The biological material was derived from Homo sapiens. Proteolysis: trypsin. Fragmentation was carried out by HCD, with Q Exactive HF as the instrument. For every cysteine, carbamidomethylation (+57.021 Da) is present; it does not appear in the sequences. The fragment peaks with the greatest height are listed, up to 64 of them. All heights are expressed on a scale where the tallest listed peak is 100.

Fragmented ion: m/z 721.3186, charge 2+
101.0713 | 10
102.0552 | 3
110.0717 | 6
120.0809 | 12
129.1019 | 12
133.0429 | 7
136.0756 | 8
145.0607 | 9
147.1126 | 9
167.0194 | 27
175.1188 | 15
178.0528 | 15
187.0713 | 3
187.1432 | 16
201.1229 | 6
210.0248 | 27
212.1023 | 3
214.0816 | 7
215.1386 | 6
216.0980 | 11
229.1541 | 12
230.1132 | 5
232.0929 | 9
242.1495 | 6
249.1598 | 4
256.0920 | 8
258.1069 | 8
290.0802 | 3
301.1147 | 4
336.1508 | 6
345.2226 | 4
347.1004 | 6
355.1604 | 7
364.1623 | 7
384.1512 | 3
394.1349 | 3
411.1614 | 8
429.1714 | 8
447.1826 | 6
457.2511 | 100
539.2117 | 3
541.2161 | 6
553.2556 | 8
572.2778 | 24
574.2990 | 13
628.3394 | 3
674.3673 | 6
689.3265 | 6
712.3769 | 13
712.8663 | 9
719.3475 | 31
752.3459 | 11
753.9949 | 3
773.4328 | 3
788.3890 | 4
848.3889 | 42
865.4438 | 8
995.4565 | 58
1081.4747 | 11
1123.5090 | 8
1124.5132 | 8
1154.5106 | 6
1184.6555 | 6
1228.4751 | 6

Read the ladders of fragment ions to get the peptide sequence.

With a charge of 2+, the precursor at m/z 721.3186 amounts to 1440.623 Da as a neutral molecule.

Beginning at water plus a proton (19.018), read the y ions from the C-terminus:
y1 175.1188: +156.1010 = R
y? 457.2511: +282.1323 = a stretch of undetermined residues
y? 572.2778: +115.0267 = D
y? 719.3475: +147.0697 = F
y? 848.3889: +129.0414 = E
y? 995.4565: +147.0676 = F
y? 1123.5090: +128.0525 = Q
From the last y ion to the intact peptide (MH+): 318.12 = a stretch of undetermined residues

We read the b series from the N-terminus, starting from a proton (1.007):
b2 145.0607: +144.0534 = a mass that would fit G + S
b3 232.0929: +87.0322 = S
b5 447.1826: +215.0897 = a mass that would fit N + T, or Q + S

Between the cleavages of b 232.0929 and y 1123.5090, by the precursor mass: 87.04 = S

Sequence with mass gaps: <gap 144.0534>SSQFEFD<gap 282.1323>R.

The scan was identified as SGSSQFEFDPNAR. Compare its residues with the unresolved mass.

144.0534 Da is SG, whose residues add up to 144.053.
282.1323 Da is PNA, whose residues add up to 282.133.
Total: 1440.627 Da calculated, 1440.623 Da from the precursor.

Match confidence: 99%
Fragment ions: 101.0713 -> immonium Q; 102.0552 -> immonium E; 120.0809 -> immonium F; 145.0607 -> b2; 175.1188 -> y1; 212.1023 -> int. PN; 214.0816 -> b3-18; 216.0980 -> int. SQ; 232.0929 -> b3; 301.1147 -> b4-18; 429.1714 -> b5-18; 447.1826 -> b5; 457.2511 -> y4; 539.2117 -> int. FEFD; 553.2556 -> y9-18(2+); 572.2778 -> y5; 719.3475 -> y6; 848.3889 -> y7; 995.4565 -> y8; 1123.5090 -> y9; 1124.5132 -> y9 13C